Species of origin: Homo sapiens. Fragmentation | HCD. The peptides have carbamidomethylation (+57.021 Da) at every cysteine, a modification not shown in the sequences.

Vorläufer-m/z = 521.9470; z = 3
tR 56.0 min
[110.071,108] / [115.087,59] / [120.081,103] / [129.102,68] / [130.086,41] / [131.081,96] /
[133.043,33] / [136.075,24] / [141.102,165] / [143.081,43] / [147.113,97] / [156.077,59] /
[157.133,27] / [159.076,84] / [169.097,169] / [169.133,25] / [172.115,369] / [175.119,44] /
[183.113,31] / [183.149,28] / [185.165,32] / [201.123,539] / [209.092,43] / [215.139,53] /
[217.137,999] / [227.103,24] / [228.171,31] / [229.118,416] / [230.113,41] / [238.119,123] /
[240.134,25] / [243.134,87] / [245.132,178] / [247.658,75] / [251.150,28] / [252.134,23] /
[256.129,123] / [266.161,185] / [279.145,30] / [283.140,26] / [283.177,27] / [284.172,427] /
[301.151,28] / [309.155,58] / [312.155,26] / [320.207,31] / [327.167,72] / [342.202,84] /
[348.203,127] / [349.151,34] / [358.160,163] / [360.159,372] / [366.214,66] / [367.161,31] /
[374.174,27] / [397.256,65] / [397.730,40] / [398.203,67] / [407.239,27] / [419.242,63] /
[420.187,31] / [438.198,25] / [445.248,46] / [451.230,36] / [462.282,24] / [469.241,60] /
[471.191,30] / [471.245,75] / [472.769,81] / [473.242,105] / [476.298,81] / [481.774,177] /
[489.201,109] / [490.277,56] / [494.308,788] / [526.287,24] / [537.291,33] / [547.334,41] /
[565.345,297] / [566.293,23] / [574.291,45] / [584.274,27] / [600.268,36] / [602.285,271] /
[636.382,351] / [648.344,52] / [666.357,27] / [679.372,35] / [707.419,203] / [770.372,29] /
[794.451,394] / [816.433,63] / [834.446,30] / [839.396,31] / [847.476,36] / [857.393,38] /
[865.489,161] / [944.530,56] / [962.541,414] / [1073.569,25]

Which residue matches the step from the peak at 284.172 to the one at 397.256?
The interval measures 113.084 and matches leucine or isoleucine (L/I), residue mass 113.084.

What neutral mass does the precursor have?
By the relation M = (m/z − 1.00728) × 3, M is 1562.819 Da.

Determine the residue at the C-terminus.
That is lysine (K).

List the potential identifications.
MLDLEPASAAAPLHK
Probability: 99%

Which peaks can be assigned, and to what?
- a2, 217.137
- y4, 494.308
- int LD-CO, 201.123
- y2, 284.172
- int LD, 229.118
- y10, 962.541
- y8, 794.451
- b3, 360.159
- y6, 636.382
- y5, 565.345
- b5, 602.285
- y7, 707.419
- y2-H2O, 266.161
- b2, 245.132
- y10²⁺, 481.774
- int PA, 169.097
- int PA-CO, 141.102
- int DLE, 358.160
- y9, 865.489
- int PLH, 348.203
- int PAS-H2O, 238.119
- int PAS, 256.129
- H immonium, 110.071
- b4, 473.242
- y1, 147.113
- int AS-CO, 131.081
- int LE, 243.134
- int LDL, 342.202
- int AS, 159.076
- y4-H2O, 476.298
- y10-H2O²⁺, 472.769
- int LDLE, 471.245
- y4²⁺, 247.658
- int PASA, 327.167
- y1-H2O, 129.102
- int PASAA, 398.203
- y3, 397.256
- int APLH, 419.242
- int PASAAA, 469.241
- int AA-CO, 115.087
- y10-H2O, 944.530
- int LE-CO, 215.139
- a4, 445.248
- a5, 574.291
- int AA, 143.081
- int EP-H2O, 209.092
- int ASA, 230.113
- y1-NH3, 130.086
- y8²⁺, 397.730
- y9-H2O, 847.476
- y11-H2O²⁺, 537.291
- b8-H2O, 839.396
- b7, 770.372
- int LH, 251.150
- int ASAA, 301.151
- b5-H2O, 584.274
- y5²⁺, 283.177
- int AAP, 240.134
- y11-H2O, 1073.569
- int EP, 227.103

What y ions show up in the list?
y1, y2, y3, y4, y5, y6, y7, y8, y9 and y10.

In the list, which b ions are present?
b2, b3, b4, b5 and b7.